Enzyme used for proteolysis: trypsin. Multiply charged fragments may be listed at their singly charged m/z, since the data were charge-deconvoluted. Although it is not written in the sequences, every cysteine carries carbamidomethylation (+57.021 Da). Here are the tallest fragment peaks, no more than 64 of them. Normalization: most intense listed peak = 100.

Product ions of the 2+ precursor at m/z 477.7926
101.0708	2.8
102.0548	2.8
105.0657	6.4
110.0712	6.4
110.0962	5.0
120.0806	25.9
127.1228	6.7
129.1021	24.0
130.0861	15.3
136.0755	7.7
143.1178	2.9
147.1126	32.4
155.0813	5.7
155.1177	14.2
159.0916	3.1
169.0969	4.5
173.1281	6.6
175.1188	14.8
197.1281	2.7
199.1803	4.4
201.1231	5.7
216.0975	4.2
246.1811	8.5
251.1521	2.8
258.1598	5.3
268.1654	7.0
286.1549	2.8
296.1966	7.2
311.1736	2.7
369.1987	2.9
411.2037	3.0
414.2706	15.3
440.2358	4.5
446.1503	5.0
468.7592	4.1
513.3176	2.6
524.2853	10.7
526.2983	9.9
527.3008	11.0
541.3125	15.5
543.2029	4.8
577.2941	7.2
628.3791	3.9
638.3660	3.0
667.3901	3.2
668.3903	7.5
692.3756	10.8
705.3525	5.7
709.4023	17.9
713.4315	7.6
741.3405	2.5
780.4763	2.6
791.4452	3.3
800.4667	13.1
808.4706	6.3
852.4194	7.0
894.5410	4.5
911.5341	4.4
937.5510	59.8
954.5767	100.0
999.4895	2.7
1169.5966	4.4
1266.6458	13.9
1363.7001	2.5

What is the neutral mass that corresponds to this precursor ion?
953.571 Da, from (m/z − 1.00728) × 2.

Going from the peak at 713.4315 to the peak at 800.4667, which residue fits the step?
Subtraction gives 87.0352, which matches the residue mass of serine (S) (87.0320).

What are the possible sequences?
[Delta:H(2)C(2)]-KSWIPAVK
Confidence: 90%

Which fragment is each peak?
127.1228: a1
129.1021: y1-H2O
130.0861: y1-NH3
147.1126: y1
155.1177: b1
159.0916: imm(W)
246.1811: y2
268.1654: PAV internal
311.1736: b5-NH3++
411.2037: b3-NH3
414.2706: y4
513.3176: a4
524.2853: b4-NH3
541.3125: b4
638.3660: b5
692.3756: b6-NH3
709.4023: b6
713.4315: y6
780.4763: a7
791.4452: b7-NH3
800.4667: y7
808.4706: b7
954.5767: p

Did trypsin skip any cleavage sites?
1, after K1.

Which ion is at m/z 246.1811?
The m/z 246.1811 peak is y2, meaning the last 2 residues (VK), charge 1+.

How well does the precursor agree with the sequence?
m/z calculated: 477.7922. Resulting error: +0.8 ppm.